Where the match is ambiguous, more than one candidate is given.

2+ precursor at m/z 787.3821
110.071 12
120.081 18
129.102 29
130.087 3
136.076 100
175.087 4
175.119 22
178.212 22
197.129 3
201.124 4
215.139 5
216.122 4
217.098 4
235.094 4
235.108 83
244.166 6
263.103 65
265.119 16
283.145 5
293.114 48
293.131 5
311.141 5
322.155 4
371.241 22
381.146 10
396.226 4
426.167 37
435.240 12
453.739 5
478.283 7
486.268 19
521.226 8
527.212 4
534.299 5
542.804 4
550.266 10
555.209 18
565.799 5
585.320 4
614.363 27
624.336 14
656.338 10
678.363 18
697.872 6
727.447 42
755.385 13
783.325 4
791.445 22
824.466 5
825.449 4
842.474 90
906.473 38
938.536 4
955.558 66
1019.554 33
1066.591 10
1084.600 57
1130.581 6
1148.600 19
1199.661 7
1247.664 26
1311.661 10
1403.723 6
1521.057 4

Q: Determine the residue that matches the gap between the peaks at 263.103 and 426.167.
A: A gap of 163.064 fits tyrosine (Y), residue mass 163.063.

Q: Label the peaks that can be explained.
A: 136.076 -> imm Y | 842.474 -> y7-CH4SO+ | 235.108 -> a2+ | 955.558 -> y8-CH4SO+ | 263.103 -> b2+ | 1084.600 -> y9-CH4SO+ | 293.114 -> internal-YE | 727.447 -> y6-CH4SO+ | 906.473 -> y7+ | 426.167 -> b3+ | 1019.554 -> y8+ | 614.363 -> y5-CH4SO+ | 1247.664 -> y10-CH4SO+ | 791.445 -> y6+ | 371.241 -> y3-CH4SO+ | 175.119 -> y1+ | 486.268 -> y4-CH4SO+ | 1148.600 -> y9+ | 678.363 -> y5+ | 555.209 -> b4+ | 120.081 -> imm F | 265.119 -> internal-YE-CO | 624.336 -> y10-CH4SO++ | 755.385 -> parent-CH4SO++ | 435.240 -> y3+ | 550.266 -> y4+ | 1311.661 -> y10+ | 656.338 -> y10++ | 521.226 -> internal-YEID | 1130.581 -> y9-H2O+ | 565.799 -> y9-H2O++ | 311.141 -> internal-FY | 453.739 -> y7++ | 283.145 -> internal-FY-CO | 527.212 -> a4+ | 783.325 -> b6+ | 322.155 -> y2+ | 396.226 -> y6++

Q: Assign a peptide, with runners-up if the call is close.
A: DFYEIDLKDIM(+15.99)R - 0.99

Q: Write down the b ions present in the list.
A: b2, b3, b4 and b6.

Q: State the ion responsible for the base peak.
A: The peak at m/z 136.076 is assigned to imm Y, which represents the immonium ion of tyrosine.

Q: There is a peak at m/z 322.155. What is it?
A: Identity of m/z 322.155: y2+ - the last 2 residues (MR), charge 1+.

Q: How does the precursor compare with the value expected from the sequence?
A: A theoretical m/z of 787.3820 puts the error at +0.2 ppm.